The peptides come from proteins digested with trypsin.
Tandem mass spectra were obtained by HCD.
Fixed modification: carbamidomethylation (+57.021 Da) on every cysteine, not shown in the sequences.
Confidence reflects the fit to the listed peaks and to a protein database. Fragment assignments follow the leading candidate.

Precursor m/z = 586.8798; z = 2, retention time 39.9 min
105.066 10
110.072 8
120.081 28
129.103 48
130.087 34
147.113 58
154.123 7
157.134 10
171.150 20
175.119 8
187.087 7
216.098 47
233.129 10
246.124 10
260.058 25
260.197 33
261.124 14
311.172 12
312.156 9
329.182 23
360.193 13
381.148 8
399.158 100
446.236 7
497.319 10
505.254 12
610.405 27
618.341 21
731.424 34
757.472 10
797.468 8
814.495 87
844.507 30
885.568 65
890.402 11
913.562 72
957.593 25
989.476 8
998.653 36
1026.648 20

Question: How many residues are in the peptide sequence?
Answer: 10 residues long.

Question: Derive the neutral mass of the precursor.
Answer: Mass (neutral) 1171.745 Da, computed as (m/z − 1.00728) × 2.

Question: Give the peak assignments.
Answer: y(1) = 147.113; y(2) = 260.197; b(4) = 497.319; b(5) = 610.405; b(6) = 757.472; b(7) = 814.495; b(8) = 913.562; b(9) = 1026.648; y(1)-H2O = 129.103; y(1)-NH3 = 130.087; b(7)-NH3 = 797.468; a(8) = 885.568; a(9) = 998.653; imm(F) = 120.081

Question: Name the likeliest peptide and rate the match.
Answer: {"RILNIFGVIK": "high"}

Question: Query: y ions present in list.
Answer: y1 and y2.